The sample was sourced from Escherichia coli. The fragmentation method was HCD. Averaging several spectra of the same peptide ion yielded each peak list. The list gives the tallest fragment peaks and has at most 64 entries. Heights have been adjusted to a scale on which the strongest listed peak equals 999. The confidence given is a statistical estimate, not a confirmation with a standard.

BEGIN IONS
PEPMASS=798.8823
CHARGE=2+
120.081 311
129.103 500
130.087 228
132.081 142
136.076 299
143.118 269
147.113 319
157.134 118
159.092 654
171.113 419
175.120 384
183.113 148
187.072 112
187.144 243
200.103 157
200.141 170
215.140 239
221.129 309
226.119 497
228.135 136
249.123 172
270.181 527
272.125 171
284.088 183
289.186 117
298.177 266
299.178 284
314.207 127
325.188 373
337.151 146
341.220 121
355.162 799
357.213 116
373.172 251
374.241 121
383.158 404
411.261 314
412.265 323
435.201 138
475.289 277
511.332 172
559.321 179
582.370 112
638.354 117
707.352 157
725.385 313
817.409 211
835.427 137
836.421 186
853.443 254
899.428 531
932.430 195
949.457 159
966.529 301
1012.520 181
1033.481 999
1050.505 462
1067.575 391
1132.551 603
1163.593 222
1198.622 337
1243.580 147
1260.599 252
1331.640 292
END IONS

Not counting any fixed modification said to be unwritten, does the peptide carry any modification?
Yes, the peptide carries cyclisation to pyroglutamate on E1, deamidation on N2 and oxidation on M5.

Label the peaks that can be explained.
{"y1 +K": 147.113, "y3 +QV": 374.241, "y4 +T": 475.289, "y5 +Y": 638.354, "y6 +S": 725.385, "y7 +Q": 853.443, "y8 +L": 966.529, "y9 +T": 1067.575, "b3 +E[-18.0106]N[+0.9840]G": 284.088, "b4 +V": 383.158, "y1-H2O": 129.103, "y1-NH3": 130.087, "y3-NH3": 357.213, "y7-H2O": 835.427, "y7-NH3": 836.421, "a4": 355.162, "int N[+0.9840]GV": 272.125, "imm(Y)": 136.076}

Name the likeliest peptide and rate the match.
1) E[-18.0106]N[+0.9840]GVM[+15.9949]TLQSYTQVK [99%]

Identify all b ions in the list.
b3 and b4.

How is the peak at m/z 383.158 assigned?
It is b4 at m/z 383.158: the first 4 residues (ENGV), charge 1+.

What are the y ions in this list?
y1, y3, y4, y5, y6, y7, y8 and y9.

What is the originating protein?
Betaine aldehyde dehydrogenase (betB, P17445), residues 464 to 477.